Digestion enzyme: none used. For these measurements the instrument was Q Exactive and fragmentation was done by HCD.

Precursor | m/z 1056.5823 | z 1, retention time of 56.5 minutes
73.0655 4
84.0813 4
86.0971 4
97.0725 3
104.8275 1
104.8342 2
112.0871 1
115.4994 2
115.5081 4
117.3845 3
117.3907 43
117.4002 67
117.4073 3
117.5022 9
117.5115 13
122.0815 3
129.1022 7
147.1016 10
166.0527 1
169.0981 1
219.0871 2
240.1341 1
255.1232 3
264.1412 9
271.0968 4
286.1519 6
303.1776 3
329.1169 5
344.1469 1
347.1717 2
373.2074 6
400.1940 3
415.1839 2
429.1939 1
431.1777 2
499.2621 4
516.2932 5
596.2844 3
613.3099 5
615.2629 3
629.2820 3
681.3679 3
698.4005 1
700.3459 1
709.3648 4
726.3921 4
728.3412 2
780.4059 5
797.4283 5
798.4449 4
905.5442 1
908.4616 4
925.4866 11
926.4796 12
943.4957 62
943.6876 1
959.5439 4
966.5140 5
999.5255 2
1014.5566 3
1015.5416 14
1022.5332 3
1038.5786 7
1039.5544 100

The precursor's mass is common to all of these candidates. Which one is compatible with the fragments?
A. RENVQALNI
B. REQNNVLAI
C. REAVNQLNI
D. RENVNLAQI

The answer is D.

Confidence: almost certain
What each peak is: 1039.55 -> parent-NH3, 925.49 -> b_8, 1038.58 -> parent-H2O, 286.15 -> b_2, 780.41 -> b_7-NH3, 797.43 -> b_7, 613.31 -> b_5, 86.10 -> imm L/I, 709.36 -> b_6-NH3, 726.39 -> b_6, 499.26 -> b_4, 908.46 -> b_8-NH3, 400.19 -> b_3, 596.28 -> b_5-NH3, 112.09 -> imm R-NH3, 698.40 -> a_6